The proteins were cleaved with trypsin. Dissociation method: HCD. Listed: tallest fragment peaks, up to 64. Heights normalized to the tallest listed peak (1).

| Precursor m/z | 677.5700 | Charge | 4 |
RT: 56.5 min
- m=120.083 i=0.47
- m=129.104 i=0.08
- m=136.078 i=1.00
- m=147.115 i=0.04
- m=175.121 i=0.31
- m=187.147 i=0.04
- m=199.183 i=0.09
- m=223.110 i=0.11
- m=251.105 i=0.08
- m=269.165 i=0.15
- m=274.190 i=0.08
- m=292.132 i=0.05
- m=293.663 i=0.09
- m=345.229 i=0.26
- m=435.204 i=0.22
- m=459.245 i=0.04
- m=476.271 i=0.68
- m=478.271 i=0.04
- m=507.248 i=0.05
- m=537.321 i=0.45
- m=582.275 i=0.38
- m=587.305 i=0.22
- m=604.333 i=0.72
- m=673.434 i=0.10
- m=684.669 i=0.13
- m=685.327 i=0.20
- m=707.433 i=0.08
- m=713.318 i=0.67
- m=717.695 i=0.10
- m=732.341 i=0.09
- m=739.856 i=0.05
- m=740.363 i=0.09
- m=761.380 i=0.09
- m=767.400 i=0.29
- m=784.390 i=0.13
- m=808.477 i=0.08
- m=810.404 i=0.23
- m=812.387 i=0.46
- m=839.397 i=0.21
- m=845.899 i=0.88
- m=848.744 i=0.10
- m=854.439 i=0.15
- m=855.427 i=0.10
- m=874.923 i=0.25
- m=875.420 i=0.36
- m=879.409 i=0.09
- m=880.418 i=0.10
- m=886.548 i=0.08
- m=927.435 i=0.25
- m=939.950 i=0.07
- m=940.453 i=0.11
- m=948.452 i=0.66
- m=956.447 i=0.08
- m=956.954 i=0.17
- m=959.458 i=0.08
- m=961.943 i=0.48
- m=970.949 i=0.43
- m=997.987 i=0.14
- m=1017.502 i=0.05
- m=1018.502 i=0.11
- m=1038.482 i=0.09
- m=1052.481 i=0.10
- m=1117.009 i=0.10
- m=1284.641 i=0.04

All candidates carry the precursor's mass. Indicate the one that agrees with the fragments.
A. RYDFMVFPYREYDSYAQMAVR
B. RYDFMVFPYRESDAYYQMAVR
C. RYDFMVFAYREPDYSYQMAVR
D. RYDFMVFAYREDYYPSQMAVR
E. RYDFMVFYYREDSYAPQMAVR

C; RYDFMVFAYREPDYSYQMAVR. Matched b and y ions per candidate: 14 for A, 16 for B, 21 for C, 16 for D and 14 for E.

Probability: 99%
Fragment assignments: 175.121 is y1, 274.190 is y2, 345.229 is y3, 476.271 is y4, 604.333 is y5, 767.400 is y6, 1017.502 is y8, 839.397 is y13²⁺, 874.923 is y14²⁺, 948.452 is y15²⁺, 997.987 is y16²⁺, 435.204 is b3, 582.275 is b4, 713.318 is b5, 812.387 is b6, 959.458 is b7, 739.856 is b11²⁺, 845.899 is b13²⁺, 927.435 is b14²⁺, 970.949 is b15²⁺, 1052.481 is b16²⁺, 459.245 is y4-NH3, 587.305 is y5-NH3, 961.943 is b15-H2O²⁺, 685.327 is a5, 784.390 is a6, 223.110 is int. YS-CO, 251.105 is int. YS, 292.132 is int. YQ, 120.083 is immonium F, 136.078 is immonium Y, 875.420 is y14²⁺ isotope